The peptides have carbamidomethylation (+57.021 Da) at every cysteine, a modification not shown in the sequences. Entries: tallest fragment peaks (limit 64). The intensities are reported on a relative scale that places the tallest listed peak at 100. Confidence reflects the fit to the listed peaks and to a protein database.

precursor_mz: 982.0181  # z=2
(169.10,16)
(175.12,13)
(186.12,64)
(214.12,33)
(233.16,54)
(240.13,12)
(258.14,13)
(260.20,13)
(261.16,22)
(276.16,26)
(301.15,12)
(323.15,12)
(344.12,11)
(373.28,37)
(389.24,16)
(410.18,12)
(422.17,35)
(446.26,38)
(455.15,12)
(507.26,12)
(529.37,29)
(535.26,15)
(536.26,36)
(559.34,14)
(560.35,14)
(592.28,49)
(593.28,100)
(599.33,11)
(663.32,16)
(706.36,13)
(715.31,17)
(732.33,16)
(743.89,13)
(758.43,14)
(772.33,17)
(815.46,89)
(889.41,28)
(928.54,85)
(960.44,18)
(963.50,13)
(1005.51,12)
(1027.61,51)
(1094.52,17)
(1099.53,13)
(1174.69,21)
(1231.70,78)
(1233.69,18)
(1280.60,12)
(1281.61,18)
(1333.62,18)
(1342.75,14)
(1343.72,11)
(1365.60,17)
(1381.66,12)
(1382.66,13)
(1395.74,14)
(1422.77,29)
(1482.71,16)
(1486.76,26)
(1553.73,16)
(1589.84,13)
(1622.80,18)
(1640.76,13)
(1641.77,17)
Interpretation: FINDNQGFVLGNDGVLLK
ID confidence: firm
Molecular formula: C89H139N23O27
Calculated monoisotopic mass: 1962.0211 Da
Precursor error: +0.3 ppm
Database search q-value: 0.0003
Neutral mass: 1962.022 Da
Interpreted peaks:
| m/z | ion |
|---|---|
| 233.16 | a2 |
| 260.20 | y2 |
| 261.16 | b2 |
| 344.12 | NDN internal |
| 373.28 | y3 |
| 529.37 | y5 |
| 715.31 | b6-NH3 |
| 732.33 | b6 |
| 772.33 | b7-NH3 |
| 815.46 | y8 |
| 928.54 | y9 |
| 1027.61 | y10 |
| 1231.70 | y12 |

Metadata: The specimen is from Nicotiana benthamiana. Sample details: material: leaf; treatment: biotin labelling; time: 30 min; extract: streptavidin enrichment of biotinylated proteins. Proteolytic enzyme: trypsin. Spectra were recorded on Q Exactive using HCD fragmentation.